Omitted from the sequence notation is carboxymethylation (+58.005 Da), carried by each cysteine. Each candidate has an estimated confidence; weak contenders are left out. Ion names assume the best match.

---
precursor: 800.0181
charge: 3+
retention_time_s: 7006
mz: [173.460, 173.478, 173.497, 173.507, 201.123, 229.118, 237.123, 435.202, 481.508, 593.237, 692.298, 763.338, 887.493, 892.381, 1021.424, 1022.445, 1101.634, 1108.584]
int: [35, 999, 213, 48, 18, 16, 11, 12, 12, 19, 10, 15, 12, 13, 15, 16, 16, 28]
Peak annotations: y4 at 593.237, y8 at 1021.424, y6 at 763.338, y7 at 892.381, y5 at 692.298
Proposed peptide: M[Oxidation]ESDLTQLQSEVEEAVQECR
Conf.: 0.90
Theoretical neutral mass: 2397.0312 Da | Error: +0.5 ppm | Explained intensity: 5% | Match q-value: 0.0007 | Order not fixed by the main ion series: M1-V12, Q17-R20

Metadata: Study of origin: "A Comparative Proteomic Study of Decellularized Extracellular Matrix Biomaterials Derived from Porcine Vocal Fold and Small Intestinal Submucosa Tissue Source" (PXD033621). The analysed material came from Sus scrofa. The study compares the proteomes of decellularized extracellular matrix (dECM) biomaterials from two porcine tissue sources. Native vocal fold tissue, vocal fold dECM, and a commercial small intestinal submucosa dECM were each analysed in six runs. The sample: material: vocal fold; treatment: decellularized. Proteins were proteolysed with trypsin. The spectra were recorded on Orbitrap Fusion.